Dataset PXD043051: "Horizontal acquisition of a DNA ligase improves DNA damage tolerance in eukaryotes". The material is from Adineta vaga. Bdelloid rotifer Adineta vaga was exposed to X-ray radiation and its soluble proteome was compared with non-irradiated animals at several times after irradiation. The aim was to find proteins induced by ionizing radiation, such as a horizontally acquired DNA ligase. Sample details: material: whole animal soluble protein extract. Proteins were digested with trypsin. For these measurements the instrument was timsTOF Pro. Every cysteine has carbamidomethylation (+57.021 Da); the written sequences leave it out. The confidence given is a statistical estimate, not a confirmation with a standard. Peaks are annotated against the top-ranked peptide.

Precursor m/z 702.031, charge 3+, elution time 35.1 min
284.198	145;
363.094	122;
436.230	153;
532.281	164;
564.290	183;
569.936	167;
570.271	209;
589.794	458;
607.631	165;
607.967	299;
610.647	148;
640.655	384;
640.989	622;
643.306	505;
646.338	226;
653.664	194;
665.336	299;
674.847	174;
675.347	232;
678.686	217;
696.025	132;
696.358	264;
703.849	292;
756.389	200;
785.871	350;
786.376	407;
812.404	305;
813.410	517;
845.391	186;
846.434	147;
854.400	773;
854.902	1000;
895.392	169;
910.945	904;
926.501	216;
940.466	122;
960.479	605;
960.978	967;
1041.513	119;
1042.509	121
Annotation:
643.31  y5
756.39  y6
813.41  y7
926.50  y8
1041.51  y9
785.87  y13(2+)
854.40  y14(2+)
910.95  y15(2+)
607.63  y15(3+)
960.48  y16(2+)
640.66  y16(3+)
284.20  b3
532.28  b9(2+)
589.79  b10(2+)
646.34  b11(2+)
674.85  b12(2+)
846.43  b15(2+)
570.27  y10-17(2+)
845.39  y14-18(2+)
696.03  precursor-18(3+)
696.36  precursor-17(3+)
607.97  y15(3+)+i
640.99  y16(3+)+i
675.35  b12(2+)+i
786.38  y13(2+)+i
854.90  y14(2+)+i
960.98  y16(2+)+i
1042.51  y9+i
Leading candidate: ALVLHEREDDLGLTEHEK (prob. 99%)
PTMs: none
Share of listed intensity explained: 82%
Residues whose order the peaks leave open: A1-L2, E6-D9, T14-E15, H16-K18